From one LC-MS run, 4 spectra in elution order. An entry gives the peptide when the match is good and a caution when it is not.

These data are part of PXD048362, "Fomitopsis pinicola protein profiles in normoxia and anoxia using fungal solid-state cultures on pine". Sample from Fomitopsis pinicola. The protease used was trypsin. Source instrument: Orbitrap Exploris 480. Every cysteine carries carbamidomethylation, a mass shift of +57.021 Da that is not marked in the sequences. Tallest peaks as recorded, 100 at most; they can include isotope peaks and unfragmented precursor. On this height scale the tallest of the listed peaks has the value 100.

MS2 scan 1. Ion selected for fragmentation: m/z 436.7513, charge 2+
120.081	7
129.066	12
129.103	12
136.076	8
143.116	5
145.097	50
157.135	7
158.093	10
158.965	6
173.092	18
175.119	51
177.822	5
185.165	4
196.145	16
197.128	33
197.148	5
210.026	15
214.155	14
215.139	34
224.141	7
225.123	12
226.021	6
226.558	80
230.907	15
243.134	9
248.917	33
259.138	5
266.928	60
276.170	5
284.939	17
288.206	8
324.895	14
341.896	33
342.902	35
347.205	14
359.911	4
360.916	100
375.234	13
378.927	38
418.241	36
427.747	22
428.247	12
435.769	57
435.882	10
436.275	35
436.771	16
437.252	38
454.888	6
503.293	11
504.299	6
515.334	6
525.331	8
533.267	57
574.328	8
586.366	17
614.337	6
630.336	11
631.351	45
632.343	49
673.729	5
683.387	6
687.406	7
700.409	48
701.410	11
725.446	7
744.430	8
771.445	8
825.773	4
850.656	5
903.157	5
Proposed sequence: QLGAQSLR
Estimated confidence: 0.98
PTMs: none; Chemical formula: C36H65N13O12
Identified fragments: 158.093 y1-17; 175.119 y1; 214.155 a2; 224.141 b2-18; 225.123 b2-17; 288.206 y2; 375.234 y3; 427.747 prec-18^2; 428.247 prec-18^2 iso1; 503.293 y4; 504.299 y4 iso1; 574.328 y5; 631.351 y6; 744.430 y7

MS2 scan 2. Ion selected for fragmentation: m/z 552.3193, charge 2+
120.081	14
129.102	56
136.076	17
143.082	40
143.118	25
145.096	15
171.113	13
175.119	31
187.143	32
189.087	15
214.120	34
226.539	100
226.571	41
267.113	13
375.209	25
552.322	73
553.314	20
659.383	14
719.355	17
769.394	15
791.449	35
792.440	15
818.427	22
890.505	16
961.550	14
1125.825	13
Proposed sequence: no confident match

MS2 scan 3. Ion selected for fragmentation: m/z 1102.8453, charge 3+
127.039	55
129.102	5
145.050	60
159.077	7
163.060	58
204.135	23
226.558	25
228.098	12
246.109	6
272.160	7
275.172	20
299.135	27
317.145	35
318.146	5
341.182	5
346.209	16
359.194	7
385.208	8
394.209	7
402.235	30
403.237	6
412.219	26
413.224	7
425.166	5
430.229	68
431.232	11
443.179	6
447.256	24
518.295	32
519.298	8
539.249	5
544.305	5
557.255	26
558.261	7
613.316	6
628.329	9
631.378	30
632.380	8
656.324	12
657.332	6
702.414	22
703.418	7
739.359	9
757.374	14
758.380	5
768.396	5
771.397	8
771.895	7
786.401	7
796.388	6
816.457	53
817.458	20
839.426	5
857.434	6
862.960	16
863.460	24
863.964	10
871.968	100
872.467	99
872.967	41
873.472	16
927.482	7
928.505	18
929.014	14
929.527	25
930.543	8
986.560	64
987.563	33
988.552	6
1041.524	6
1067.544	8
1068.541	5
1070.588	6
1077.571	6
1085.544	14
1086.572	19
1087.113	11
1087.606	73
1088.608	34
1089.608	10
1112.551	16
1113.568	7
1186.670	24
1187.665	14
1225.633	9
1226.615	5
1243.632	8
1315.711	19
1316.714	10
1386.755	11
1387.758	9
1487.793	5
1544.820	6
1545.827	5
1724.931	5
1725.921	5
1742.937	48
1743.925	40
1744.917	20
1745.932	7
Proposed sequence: no confident match

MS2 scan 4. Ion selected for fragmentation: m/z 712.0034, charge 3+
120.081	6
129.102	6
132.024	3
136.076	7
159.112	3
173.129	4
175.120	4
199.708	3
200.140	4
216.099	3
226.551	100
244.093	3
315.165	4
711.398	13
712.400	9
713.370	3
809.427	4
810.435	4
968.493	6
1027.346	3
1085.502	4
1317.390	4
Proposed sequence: KADLGHNLYSAEYASDHSR
Estimated confidence: 0.60
Identified fragments: 136.076 imm Y; 175.120 y1; 200.140 b2; 315.165 b3